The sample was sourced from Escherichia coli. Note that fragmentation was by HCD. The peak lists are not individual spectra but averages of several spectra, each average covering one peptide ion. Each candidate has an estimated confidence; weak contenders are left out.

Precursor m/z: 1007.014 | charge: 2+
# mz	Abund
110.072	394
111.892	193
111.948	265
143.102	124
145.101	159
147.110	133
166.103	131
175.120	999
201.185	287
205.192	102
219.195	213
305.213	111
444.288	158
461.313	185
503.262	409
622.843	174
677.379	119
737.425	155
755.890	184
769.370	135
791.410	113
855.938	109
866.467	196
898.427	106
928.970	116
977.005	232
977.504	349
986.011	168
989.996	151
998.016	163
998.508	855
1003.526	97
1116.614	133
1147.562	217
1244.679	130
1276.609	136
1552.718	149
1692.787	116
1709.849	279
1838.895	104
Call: (itraq8)-RFEEHLQHEAQER (0.99)
Modifications: an iTRAQ 8-plex tag on the N-terminus | Chemical formula: C79[13C]7H133N28[15N]O27 | Monoisotopic mass: 2012.0131 Da | Source protein: Universal stress protein UP12 (uspG, P39177) | Protein's organism: Escherichia coli
Ion assignments: y1 +R (175.120), y4 +AQE (503.262), y6 +HE (769.370), y9 +HLQ (1147.562), y10 +E (1276.609), y12 +FE (1552.718), b1 +(itraq8)-R (461.313), b3 +FE (737.425), b4 +E (866.467), b5 +H (1003.526), b6 +L (1116.614), b7 +Q (1244.679), b7++ (622.843), b9++ +HE (755.890), b10++ +A (791.410), b11 +Q (1709.849), b12 +E (1838.895), parent-H2O++ (998.016), parent-NH3++ (998.508), Imm-H (110.072), tag ion (305.213)